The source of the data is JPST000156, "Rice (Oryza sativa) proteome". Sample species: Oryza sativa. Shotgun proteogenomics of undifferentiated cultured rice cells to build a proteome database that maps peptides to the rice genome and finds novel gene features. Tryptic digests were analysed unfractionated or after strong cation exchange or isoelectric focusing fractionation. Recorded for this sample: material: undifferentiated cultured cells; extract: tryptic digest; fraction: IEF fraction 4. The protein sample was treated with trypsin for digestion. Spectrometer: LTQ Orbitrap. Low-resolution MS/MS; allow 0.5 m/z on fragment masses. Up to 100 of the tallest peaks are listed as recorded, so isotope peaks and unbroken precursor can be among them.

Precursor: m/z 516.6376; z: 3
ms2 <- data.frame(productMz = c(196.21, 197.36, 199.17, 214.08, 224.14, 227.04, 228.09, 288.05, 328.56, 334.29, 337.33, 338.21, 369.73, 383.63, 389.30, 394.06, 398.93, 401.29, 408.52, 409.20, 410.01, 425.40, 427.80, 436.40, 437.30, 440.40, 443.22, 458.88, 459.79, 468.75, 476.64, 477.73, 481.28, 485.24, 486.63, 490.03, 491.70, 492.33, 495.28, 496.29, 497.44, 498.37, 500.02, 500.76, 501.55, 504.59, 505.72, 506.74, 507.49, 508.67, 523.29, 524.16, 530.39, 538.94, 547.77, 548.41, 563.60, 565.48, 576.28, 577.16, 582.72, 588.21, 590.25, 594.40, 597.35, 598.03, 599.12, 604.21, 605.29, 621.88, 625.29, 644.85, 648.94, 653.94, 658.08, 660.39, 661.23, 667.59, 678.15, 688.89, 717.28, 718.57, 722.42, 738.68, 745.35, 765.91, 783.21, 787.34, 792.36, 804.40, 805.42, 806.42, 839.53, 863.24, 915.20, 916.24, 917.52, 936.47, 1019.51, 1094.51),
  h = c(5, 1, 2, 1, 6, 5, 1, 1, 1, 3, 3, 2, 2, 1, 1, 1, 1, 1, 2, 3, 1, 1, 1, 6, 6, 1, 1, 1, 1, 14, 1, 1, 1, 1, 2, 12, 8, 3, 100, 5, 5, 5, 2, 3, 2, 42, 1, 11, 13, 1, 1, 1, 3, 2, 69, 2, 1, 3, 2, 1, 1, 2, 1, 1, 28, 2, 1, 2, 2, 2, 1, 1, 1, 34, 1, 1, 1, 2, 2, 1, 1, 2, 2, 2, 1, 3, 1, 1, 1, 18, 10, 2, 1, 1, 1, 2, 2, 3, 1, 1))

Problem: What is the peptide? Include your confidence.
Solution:
* QIIVSAPTAHELLR (0.99)

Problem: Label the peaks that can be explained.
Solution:
495.28  y9-H2O^2
547.77  y10^2
504.59  y9^2
653.94  y12^2
597.35  y11^2
468.75  y8^2
224.14  b2-H2O
936.47  y8
337.33  b3-H2O
565.48  b11-H2O^2
530.39  y4
334.29  y5^2
500.76  b10-H2O^2
667.59  y5
538.94  y10-H2O^2
621.88  b12-H2O^2

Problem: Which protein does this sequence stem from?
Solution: Probable cytokinin riboside 5'-monophosphate phosphoribohydrolase LOGL1 (LOGL1, Q8LR50), residues 178 to 191.

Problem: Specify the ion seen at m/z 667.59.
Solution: Ion: y5. m/z: 667.59. Corresponds to the last 5 residues (HELLR), charge 1+.

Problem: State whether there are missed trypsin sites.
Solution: None were missed.